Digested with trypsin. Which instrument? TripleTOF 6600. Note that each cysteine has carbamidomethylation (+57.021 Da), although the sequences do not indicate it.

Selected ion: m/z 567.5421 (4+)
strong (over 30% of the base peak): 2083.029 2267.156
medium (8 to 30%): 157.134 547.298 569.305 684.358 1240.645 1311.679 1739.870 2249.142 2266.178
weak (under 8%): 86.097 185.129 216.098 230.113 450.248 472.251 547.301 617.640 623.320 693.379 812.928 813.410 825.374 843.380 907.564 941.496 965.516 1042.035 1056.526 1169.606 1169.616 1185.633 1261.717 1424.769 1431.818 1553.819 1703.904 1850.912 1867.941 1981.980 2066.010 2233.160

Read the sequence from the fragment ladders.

The neutral mass is 2266.139 Da for the 4+ precursor at m/z 567.5421.

y series read C-terminus first; origin at water plus a proton (19.018):
y 450.248: +431.230 = unidentified residues
y 547.298: +97.050 = P
y 684.358: +137.060 = H
y 813.410: +129.052 = E
y 941.496: +128.086 = K
y 1056.526: +115.030 = D
y 1169.606: +113.080 = L/I
y 1240.645: +71.039 = A
y 1311.679: +71.034 = A
y 1424.769: +113.090 = L/I
y 1553.819: +129.050 = E
y 1739.870: +186.051 = tentatively A + D, or E + G, order unknown
y 1867.941: +128.071 = Q
y 1981.980: +114.039 = N
y 2083.029: +101.049 = T
Mass difference, last y ion to MH+: 184.12 = tentatively A + L/I, order unknown

The b series is read from the N-terminus and starts from a proton (1.007):
b2 185.129: +184.122 = tentatively A + L/I, order unknown
b 843.380: +658.251 = unidentified residues

Combined: [184.122 Da]TNQ[186.051 Da]ELAALDKEHP[431.230 Da]. These steps give only the mass of each gap. Mass does not tell L from I, so L stands for either.

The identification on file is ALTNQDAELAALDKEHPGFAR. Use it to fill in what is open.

Gap 184.122 -> AL (184.121)
Gap 186.051 -> DA (186.064)
Gap 431.230 -> GFAR (431.228)
Its calculated mass is 2266.134 Da, and the precursor gives 2266.139.

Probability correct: 99%
Explained peaks: 450.248 is y4 | 547.298 is y5 | 684.358 is y6 | 813.410 is y7 | 941.496 is y8 | 1056.526 is y9 | 1169.606 is y10 | 1240.645 is y11 | 1311.679 is y12 | 1424.769 is y13 | 1553.819 is y14 | 812.928 is y15^2 | 1739.870 is y16 | 1867.941 is y17 | 623.320 is y17^3 | 1981.980 is y18 | 2083.029 is y19 | 185.129 is b2 | 843.380 is b8 | 1850.912 is y17-NH3 | 2066.010 is y19-NH3 | 825.374 is b8-H2O | 157.134 is a2 | 2267.156 is prec | 216.098 is internal-TN | 86.097 is imm. L/I